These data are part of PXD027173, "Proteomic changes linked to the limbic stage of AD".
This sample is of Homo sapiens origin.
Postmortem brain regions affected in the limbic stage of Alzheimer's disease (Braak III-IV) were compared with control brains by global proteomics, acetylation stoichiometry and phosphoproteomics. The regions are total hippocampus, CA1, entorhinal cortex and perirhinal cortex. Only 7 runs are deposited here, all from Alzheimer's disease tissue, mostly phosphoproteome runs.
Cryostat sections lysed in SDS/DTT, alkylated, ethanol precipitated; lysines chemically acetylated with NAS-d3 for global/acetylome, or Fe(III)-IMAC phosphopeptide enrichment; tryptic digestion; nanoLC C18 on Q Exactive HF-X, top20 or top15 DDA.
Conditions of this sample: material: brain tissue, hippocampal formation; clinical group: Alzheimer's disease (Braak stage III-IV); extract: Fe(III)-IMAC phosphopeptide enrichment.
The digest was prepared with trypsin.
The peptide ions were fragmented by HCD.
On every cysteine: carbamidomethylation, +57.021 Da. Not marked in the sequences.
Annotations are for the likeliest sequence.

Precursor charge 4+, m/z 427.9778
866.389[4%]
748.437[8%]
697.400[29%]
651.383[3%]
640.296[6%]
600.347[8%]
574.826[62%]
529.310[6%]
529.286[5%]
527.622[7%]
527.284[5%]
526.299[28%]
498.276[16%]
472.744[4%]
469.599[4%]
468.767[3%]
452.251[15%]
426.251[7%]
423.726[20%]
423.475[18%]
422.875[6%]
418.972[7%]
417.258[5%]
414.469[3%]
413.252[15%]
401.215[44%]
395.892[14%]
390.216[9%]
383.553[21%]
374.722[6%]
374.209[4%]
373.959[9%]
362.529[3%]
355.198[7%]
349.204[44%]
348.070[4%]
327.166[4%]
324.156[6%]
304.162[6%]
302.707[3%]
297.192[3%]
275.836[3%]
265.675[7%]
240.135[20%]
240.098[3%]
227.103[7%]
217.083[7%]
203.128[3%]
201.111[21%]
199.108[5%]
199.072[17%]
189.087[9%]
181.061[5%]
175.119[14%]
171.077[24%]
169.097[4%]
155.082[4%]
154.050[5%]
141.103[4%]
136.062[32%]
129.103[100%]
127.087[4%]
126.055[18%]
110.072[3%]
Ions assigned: 175.12 [y1 +R]; 304.16 [y2 +E]; 401.22 [y3 +P]; 201.11 [y3++]; 529.31 [y4 +K]; 600.35 [y5 +A]; 697.40 [y6 +P]; 349.20 [y6++]; 413.25 [y7++ +K]; 275.84 [y7+++]; 526.30 [y9++ +PE]; 574.83 [y10++ +P]; 383.55 [y10+++]; 426.25 [y11+++ +K]; 498.28 [y13+++ +SE]; 373.96 [y13++++]; 527.28 [y14+++ +S]; 217.08 [b2 +ES]; 468.77 [y8-H2O++]; 199.07 [b2-H2O]; 640.30 [b6-H2O]; 866.39 [b8-H2O]; 189.09 [a2]; 423.48 [p-H2O++++]; 423.73 [p-NH3++++]; 141.10 [int(PA-CO)]; 169.10 [int(PA)]; 199.11 [int(PE-CO)]; 227.10 [int(PE)]; 297.19 [int(KPA)]; 324.16 [int(PPE)]; 355.20 [int(EKP)]; 452.25 [int(EKPP)]; 651.38 [int(PEKPAK)]; 374.21 [y13++++ isotope]; 527.62 [y14+++ isotope]
Top hit: ESSEKPPEKPAKPER [firm, 99%]
Modified residues: none | Chemical formula: C73H121N21O26 | Monoisotopic mass: 1707.8792 Da | Explained intensity: 61% | Cleavages seen: 12 of 14 | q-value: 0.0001 | Protein match: Microtubule-associated protein 1A (MAP1A, P78559) | Residues: 365-379 | Species: Homo sapiens | Observed mass: 1707.882 Da